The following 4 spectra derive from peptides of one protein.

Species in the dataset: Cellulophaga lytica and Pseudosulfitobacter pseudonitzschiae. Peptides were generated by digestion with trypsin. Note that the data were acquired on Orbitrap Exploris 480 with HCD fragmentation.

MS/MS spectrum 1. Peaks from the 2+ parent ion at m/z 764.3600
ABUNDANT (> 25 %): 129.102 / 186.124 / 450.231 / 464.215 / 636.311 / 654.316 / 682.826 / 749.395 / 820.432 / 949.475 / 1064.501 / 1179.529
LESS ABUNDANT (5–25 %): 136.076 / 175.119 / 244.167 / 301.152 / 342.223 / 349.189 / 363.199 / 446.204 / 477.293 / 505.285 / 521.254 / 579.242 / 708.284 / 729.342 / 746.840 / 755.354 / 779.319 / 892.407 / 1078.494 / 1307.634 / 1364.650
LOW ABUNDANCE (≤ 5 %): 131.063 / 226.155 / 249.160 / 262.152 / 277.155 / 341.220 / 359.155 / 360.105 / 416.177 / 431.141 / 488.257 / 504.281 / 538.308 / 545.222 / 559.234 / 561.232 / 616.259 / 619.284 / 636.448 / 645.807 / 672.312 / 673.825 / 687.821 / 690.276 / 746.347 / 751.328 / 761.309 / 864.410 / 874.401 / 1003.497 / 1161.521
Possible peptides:
1. YGKDDEAIWSTSR, almost certain
Interpreted peaks: {"136.076": "imm. Y", "175.119": "y1", "186.124": "int. GK", "262.152": "y2", "301.152": "int. GKD", "349.189": "b3", "359.155": "int. KDD", "360.105": "int. DDE", "363.199": "y3", "416.177": "int. GKDD", "431.141": "int. DDEA", "446.204": "b4-H2O", "450.231": "y4", "464.215": "b4", "561.232": "b5-H2O", "579.242": "b5", "619.284": "y5-NH3", "636.311": "y5", "645.807": "y11-NH3²⁺", "654.316": "y11²⁺", "673.825": "y12-H2O²⁺", "682.826": "y12²⁺", "690.276": "b6-H2O", "708.284": "b6", "749.395": "y6", "751.328": "a7", "755.354": "parent-H2O²⁺", "761.309": "b7-H2O", "779.319": "b7", "820.432": "y7", "864.410": "a8", "874.401": "b8-H2O", "892.407": "b8", "949.475": "y8", "1064.501": "y9", "1078.494": "b9", "1161.521": "y10-H2O", "1179.529": "y10", "1307.634": "y11", "1364.650": "y12"}

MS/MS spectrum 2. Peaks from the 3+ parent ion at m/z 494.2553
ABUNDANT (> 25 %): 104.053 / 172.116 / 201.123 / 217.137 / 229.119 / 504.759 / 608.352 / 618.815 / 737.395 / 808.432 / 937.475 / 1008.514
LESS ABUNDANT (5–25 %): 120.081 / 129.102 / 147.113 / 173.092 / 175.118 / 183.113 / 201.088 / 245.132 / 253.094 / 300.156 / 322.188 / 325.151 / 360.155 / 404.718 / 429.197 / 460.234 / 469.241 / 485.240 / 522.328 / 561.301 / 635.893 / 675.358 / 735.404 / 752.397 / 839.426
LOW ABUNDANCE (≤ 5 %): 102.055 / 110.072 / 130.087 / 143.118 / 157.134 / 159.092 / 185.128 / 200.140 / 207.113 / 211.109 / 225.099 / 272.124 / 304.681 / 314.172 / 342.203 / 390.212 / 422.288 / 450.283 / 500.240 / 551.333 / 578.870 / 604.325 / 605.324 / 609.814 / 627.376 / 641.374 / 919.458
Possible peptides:
1. MIDLAEAEGTKFR, almost certain
Interpreted peaks: {"102.055": "imm. E", "104.053": "imm. M", "120.081": "imm. F", "157.134": "int. LA-CO", "173.092": "int. AE-CO", "175.118": "y1", "185.128": "int. LA", "201.088": "int. AE", "201.123": "int. ID-CO", "217.137": "a2", "229.119": "int. ID", "245.132": "b2", "272.124": "int. AEA", "300.156": "int. DLA", "304.681": "y5²⁺", "314.172": "int. LAE", "322.188": "y2", "342.203": "int. IDL", "360.155": "b3", "404.718": "y7²⁺", "429.197": "int. DLAE", "450.283": "y3", "460.234": "y8-H2O²⁺", "469.241": "y8²⁺", "504.759": "y9²⁺", "551.333": "y4", "561.301": "y10²⁺", "608.352": "y5", "609.814": "y11-H2O²⁺", "618.815": "y11²⁺", "675.358": "y12²⁺", "737.395": "y6", "808.432": "y7", "919.458": "y8-H2O", "937.475": "y8", "1008.514": "y9"}

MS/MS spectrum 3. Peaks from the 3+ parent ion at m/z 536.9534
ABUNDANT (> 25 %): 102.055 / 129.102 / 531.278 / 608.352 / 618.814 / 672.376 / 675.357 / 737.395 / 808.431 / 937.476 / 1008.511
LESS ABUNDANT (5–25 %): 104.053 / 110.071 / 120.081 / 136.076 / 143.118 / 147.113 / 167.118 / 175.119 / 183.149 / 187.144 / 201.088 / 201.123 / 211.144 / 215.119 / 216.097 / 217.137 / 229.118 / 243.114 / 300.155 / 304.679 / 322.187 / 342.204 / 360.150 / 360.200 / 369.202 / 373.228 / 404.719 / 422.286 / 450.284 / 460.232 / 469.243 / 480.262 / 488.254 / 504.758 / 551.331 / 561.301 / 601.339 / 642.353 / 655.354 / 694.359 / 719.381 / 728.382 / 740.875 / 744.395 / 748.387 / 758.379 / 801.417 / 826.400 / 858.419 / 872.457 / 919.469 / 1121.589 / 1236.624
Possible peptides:
1. KMIDLAEAEGTKFR, almost certain
Interpreted peaks: {"102.055": "imm. E", "104.053": "imm. M", "120.081": "imm. F", "175.119": "y1", "201.088": "int. AE", "201.123": "int. ID-CO", "229.118": "int. ID", "243.114": "b2-NH3", "300.155": "int. DLA", "304.679": "y5²⁺", "322.187": "y2", "342.204": "int. IDL", "369.202": "y6²⁺", "373.228": "b3", "404.719": "y7²⁺", "450.284": "y3", "460.232": "y8-H2O²⁺", "469.243": "y8²⁺", "488.254": "b4", "504.758": "y9²⁺", "531.278": "parent-NH3³⁺", "551.331": "y4", "561.301": "y10²⁺", "601.339": "b5", "608.352": "y5", "618.814": "y11²⁺", "655.354": "b6-NH3", "672.376": "b6", "675.357": "y12²⁺", "719.381": "y6-H2O", "737.395": "y6", "740.875": "y13²⁺", "801.417": "b7", "808.431": "y7", "872.457": "b8", "919.469": "y8-H2O", "937.476": "y8", "1008.511": "y9", "1121.589": "y10", "1236.624": "y11"}

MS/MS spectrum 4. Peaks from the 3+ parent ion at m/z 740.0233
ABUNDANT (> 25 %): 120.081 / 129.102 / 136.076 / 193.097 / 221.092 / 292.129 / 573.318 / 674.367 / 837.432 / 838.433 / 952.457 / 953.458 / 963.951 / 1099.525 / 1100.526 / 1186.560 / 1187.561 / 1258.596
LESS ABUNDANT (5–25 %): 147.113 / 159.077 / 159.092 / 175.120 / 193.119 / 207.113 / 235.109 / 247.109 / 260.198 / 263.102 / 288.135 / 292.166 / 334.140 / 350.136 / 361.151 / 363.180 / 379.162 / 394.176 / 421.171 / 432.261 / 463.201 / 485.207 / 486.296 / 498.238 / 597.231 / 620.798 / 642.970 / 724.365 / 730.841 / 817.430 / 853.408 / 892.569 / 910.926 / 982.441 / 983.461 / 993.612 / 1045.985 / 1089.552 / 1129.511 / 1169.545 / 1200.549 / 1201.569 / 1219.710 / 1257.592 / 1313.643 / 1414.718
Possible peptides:
1. KYPDNWTLAFEEYEKER, almost certain
Interpreted peaks: {"120.081": "imm. F", "136.076": "imm. Y", "159.092": "imm. W", "175.120": "y1", "292.166": "b2", "394.176": "b6-NH3²⁺", "432.261": "y3", "642.970": "y15³⁺", "724.365": "y5", "853.408": "y6", "963.951": "y15²⁺", "982.441": "y7", "1089.552": "b9", "1129.511": "y8", "1200.549": "y9", "1313.643": "y10"}
Apparently also in the isolation window: GYASFDYTPIGMR, 2+, precursor 739.34. Ions: b2 221.092, b3 292.129, y3 363.180, b4 379.162, y5 573.318, y6 674.367, y7 837.432, y8 952.457, y9 1099.525, y10 1186.560, y11 1257.592

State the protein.
Kynurenine 3-monooxygenase (kmo, F0RAN6, Cellulophaga lytica).

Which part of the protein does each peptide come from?
YGKDDEAIWSTSR (95-107), KMIDLAEAEGTKFR (113-126), MIDLAEAEGTKFR (114-126), KYPDNWTLAFEEYEKER (331-347).

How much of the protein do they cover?
10% of the sequence (44 out of 447 residues).